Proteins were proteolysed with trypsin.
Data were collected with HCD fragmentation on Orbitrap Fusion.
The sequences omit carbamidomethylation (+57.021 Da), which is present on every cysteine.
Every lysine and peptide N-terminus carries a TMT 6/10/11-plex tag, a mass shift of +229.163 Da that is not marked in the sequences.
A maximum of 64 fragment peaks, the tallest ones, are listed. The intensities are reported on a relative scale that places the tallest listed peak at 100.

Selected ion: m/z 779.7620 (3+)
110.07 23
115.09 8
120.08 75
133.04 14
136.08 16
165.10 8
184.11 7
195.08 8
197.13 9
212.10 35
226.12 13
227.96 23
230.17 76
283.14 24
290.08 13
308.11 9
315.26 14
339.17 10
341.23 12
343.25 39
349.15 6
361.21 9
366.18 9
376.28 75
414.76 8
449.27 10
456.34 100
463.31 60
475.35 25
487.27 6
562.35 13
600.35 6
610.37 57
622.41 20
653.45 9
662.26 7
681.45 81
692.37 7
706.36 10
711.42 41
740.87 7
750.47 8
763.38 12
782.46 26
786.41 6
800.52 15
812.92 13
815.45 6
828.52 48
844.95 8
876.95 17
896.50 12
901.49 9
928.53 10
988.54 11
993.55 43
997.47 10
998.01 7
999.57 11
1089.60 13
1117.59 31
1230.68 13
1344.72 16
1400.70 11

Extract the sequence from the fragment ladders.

Precursor: m/z 779.7620; charge: 3+; neutral mass: 2336.264 Da.

The y ions, taken from the C-terminus, build up from water plus a proton (19.018):
y1 376.28: +357.26 = K(+229.16)
y2 463.31: +87.03 = S
y3 610.37: +147.06 = F
y4 711.42: +101.05 = T
y5 782.46: +71.04 = A
y6 896.50: +114.04 = N
y7 993.55: +97.05 = P
Between the last y ion and the whole peptide (MH+): 1343.72 = a gap of unknown composition

b series, N-terminal end first, starting from the mass of a proton (1.007):
b1 343.25: +342.24 = L/I with the terminal +229.16
b2 456.34: +113.09 = L/I
b4 681.45: +225.11 = possibly P + Q
b5 828.52: +147.07 = F
b6 988.54: +160.02 = C(+57.02)
b7 1117.59: +129.05 = E
b8 1230.68: +113.09 = L/I
b9 1344.72: +114.04 = N

Result: LL[225.11 Da]FCELNPNATFSK, incomplete where a mass is shown. Any L could be I.

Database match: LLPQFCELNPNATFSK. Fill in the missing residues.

225.11 = PQ (calculated 225.111)
Whole peptide: calculated 2336.260 Da, measured 2336.264.

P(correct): 99%
Annotation: {"F immonium": 120.08, "C(cam) immonium": 133.04, "int. NP-CO": 184.11, "int. NP": 212.10, "int. PQ": 226.12, "whole tag": 230.17, "int. PNA": 283.14, "int. CE": 290.08, "int. FC": 308.11, "a1": 315.26, "b1": 343.25, "y1": 376.28, "b2": 456.34, "y2": 463.31, "y3": 610.37, "a4": 653.45, "int. PQFCE": 662.26, "b4": 681.45, "y4": 711.42, "y5": 782.46, "a5": 800.52, "b5": 828.52, "y6": 896.50, "b6": 988.54, "y7": 993.55, "y15²⁺": 998.01, "y8-H2O": 1089.60, "b7": 1117.59, "b8": 1230.68, "b9": 1344.72}